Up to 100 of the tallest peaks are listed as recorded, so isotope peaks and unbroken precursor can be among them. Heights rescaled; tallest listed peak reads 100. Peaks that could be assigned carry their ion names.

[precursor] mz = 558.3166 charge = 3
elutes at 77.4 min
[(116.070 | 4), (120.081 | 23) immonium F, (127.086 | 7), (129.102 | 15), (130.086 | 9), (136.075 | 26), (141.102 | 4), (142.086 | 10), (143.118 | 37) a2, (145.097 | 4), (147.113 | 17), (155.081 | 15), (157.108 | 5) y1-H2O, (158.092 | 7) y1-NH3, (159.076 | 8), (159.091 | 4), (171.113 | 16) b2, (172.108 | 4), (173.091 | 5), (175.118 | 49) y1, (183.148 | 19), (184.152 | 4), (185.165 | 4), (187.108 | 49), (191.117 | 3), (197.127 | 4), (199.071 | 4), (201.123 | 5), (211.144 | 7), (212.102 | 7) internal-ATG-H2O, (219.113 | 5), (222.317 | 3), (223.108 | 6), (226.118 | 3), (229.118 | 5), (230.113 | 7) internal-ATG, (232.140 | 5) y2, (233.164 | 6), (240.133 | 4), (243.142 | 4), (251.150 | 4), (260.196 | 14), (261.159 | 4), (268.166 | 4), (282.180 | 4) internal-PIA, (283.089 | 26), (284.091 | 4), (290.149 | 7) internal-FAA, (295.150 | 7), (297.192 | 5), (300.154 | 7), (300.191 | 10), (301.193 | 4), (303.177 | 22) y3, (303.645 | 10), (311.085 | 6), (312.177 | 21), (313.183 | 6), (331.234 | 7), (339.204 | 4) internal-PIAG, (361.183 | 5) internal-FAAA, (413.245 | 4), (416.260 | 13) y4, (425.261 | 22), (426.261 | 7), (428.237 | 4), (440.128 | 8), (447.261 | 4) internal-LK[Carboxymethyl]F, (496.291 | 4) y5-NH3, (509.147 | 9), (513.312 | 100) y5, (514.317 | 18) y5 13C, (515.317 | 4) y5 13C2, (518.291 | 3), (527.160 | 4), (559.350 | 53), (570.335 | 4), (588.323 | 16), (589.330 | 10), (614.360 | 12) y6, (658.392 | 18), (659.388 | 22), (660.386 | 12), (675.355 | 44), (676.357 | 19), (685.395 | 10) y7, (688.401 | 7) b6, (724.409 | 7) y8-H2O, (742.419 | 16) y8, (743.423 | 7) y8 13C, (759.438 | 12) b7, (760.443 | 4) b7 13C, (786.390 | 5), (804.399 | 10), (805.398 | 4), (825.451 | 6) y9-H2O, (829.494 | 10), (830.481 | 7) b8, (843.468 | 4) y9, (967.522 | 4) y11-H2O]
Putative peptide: AVLK[Carboxymethyl]FAAATGATPIAGR (70%)
Observed mass: 1671.928 Da

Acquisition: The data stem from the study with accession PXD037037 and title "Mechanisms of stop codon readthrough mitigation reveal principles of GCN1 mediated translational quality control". The study's record names Caenorhabditis elegans and Homo sapiens. Proteolysis: trypsin. Instrument = Q Exactive HF; fragmentation = HCD.